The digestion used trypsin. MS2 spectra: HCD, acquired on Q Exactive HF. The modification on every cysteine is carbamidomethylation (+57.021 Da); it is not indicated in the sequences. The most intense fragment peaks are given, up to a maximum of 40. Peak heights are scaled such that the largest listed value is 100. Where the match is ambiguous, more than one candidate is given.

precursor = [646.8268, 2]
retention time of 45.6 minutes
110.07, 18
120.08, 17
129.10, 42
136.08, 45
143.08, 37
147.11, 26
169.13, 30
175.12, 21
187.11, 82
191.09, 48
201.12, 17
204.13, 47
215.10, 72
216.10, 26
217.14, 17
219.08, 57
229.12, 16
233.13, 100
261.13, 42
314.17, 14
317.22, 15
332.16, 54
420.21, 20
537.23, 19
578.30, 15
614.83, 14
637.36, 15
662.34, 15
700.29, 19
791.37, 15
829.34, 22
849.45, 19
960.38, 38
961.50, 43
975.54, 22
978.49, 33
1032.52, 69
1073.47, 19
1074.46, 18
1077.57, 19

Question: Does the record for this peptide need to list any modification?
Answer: Modified: yes (oxidation on M1).

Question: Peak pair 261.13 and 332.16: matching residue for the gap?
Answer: gap=71.03; residue=alanine (A); residue mass=71.04

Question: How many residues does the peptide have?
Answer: 12 residues long.

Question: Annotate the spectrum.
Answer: {"147.11": "y1 +K", "204.13": "y2 +G", "420.21": "y4 +SE", "662.34": "y6 +EI", "791.37": "y7 +E", "1032.52": "y10 +AGL", "261.13": "b2 +M[Oxidation]I", "332.16": "b3 +A", "129.10": "y1-H2O", "187.11": "y2-NH3", "233.13": "a2", "614.83": "precursor-CH4SO^2"}

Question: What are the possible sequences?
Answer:
1) M[Oxidation]IAGLEEISEGK - 99%

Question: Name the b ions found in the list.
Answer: b2 and b3.